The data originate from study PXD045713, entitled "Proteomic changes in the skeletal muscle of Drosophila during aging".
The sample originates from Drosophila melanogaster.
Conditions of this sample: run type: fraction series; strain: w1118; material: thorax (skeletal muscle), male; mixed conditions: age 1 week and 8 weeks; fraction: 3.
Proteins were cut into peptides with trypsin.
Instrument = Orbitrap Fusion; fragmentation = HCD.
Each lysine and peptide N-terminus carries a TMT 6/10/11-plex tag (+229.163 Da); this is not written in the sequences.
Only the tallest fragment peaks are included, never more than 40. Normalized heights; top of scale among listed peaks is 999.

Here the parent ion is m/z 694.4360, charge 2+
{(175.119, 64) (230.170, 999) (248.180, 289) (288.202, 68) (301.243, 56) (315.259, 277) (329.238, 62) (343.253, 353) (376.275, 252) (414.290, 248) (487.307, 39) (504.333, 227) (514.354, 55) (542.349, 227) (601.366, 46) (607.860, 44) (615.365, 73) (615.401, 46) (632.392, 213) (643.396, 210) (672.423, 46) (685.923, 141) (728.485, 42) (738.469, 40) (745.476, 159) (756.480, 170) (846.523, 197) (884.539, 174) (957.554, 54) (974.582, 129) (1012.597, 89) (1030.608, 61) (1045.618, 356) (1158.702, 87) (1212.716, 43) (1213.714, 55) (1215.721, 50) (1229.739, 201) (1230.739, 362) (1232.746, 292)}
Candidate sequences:
#1 IAQTLQQK (confidence 0.99)
Modified residues: only the fixed ones; Calculated mass: 1386.8600 Da; Intensity explained: 72%; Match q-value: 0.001; Source protein: Calcium-transporting ATPase (PMCA, Q59DP9); Residues: 1230-1237; Organism: Drosophila melanogaster; Observed mass: 1386.857 Da
Assignments:
| m/z | ion |
|---|---|
| 230.170 | intact tag |
| 315.259 | a1 |
| 343.253 | b1 |
| 376.275 | y1 |
| 414.290 | b2 |
| 487.307 | y2-NH3 |
| 504.333 | y2 |
| 514.354 | a3 |
| 542.349 | b3 |
| 615.365 | y3-NH3 |
| 615.401 | a4 |
| 632.392 | y3 |
| 643.396 | b4 |
| 685.923 | precursor-NH3 2+ |
| 728.485 | a5 |
| 738.469 | b5-H2O |
| 745.476 | y4 |
| 756.480 | b5 |
| 846.523 | y5 |
| 884.539 | b6 |
| 957.554 | y6-NH3 |
| 974.582 | y6 |
| 1012.597 | b7 |
| 1045.618 | y7 |